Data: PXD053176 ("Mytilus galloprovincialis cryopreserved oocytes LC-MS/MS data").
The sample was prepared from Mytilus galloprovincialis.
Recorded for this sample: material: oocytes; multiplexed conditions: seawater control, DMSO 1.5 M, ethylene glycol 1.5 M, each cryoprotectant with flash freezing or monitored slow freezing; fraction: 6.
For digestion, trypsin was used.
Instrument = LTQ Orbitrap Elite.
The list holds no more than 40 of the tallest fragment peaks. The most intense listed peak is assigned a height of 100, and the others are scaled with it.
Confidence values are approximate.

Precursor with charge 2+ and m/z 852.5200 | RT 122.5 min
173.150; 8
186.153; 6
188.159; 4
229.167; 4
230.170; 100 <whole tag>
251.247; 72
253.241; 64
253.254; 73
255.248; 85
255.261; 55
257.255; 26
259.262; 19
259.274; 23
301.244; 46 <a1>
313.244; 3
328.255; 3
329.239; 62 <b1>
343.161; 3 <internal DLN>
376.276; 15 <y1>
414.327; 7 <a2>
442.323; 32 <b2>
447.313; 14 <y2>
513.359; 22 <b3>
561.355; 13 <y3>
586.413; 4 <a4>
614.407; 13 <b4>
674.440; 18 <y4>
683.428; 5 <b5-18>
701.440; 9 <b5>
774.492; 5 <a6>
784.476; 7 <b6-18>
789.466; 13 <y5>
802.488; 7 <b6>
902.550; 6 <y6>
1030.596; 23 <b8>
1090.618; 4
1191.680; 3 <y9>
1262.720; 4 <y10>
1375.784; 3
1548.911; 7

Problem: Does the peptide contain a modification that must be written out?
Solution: Yes, the peptide carries a TMT 6/10/11-plex tag on the N-terminus and a TMT 6/10/11-plex tag on K12.

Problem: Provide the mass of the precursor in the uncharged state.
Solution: (m/z − 1.00728) × 2 = 1703.025 Da.

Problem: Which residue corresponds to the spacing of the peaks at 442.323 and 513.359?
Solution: Spacing 71.036 -> alanine (A), residue mass 71.037.

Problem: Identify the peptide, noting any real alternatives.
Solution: (tmt)-VIATSTIDLNAK(tmt) - high

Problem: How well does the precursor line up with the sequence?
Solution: Calculation gives m/z 852.5190, hence an error of +1.2 ppm.

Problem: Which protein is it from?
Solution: Vitellogenin domain-containing protein (MGAL_10B068583, A0A8B6DJL7), residues 683 to 694.

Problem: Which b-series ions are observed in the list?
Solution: b1, b2, b3, b4, b5, b6 and b8.